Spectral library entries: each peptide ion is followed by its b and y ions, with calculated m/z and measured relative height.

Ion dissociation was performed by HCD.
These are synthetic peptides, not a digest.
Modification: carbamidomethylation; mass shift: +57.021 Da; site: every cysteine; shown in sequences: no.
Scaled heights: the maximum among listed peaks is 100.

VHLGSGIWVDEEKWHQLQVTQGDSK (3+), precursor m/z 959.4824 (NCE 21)
234.145 21 y2
237.135 85 b2
350.219 48 b3
406.193 5 y4
407.240 8 b4
494.272 5 b5
620.818 5 y11^2
635.299 7 y6
664.378 13 b7
713.857 7 y12^2
725.870 5 b13^2
777.905 7 y13^2
818.910 7 b14^2
842.426 5 y14^2
850.457 5 b8
862.427 8 y8
887.439 11 b15^2
906.947 15 y15^2
949.525 7 b9
951.468 28 b16^2
975.511 5 y9
1008.010 8 b17^2
1013.995 7 y17^2
1103.569 5 y10
1107.035 21 y18^2
1121.574 5 b19^2
1192.088 7 y20^2
1235.604 10 y21^2
1236.127 15 b21^2
1264.114 77 y22^2
1264.638 100 b22^2
1320.656 98 y23^2
1322.151 46 b23^2

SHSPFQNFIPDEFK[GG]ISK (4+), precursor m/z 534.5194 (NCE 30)
147.113 8 y1
197.127 1 y4^3
225.098 10 b2
234.145 7 y2
278.629 2 b5^2
312.130 8 b3
342.659 3 b6^2
347.229 6 y3
359.857 1 y8^3
399.680 4 b7^2
409.183 7 b4
473.214 4 b8^2
539.282 100 y8^2
556.251 22 b5
589.367 6 y4
595.824 15 y9^2
684.310 6 b6
736.435 5 y5
798.353 10 b7
865.478 8 y6
945.421 7 b8
980.505 10 y7
1058.505 1 b9
1077.557 33 y8
1190.642 2 y9

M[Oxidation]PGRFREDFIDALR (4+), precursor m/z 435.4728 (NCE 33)
175.119 15 y1
288.203 12 y2
335.824 7 b8^3
359.240 31 y3
381.197 2 b6^2
458.218 2 b4
474.267 64 y4
498.932 2 y12^3
503.232 100 b8^2
531.283 16 y13^3
576.766 22 b9^2
587.351 4 y5
633.308 1 b10^2
690.822 4 b11^2
734.420 6 y6

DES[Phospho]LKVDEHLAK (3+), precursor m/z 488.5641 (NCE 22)
147.113 27 y1
218.150 10 y2
234.650 13 y4^2
245.077 41 b2
299.171 82 y5^2
331.234 11 y3
356.685 10 y6^2
406.219 22 y7^2
412.075 5 b3
434.178 4 b7^2
468.293 14 y4
470.267 17 y8^2
526.809 25 y9^2
567.229 16 b9^2
597.336 5 y5
610.308 100 y10^2
623.771 9 b10^2
653.254 5 b5
659.290 21 b11^2
712.362 11 y6
811.431 8 y7
867.350 37 b7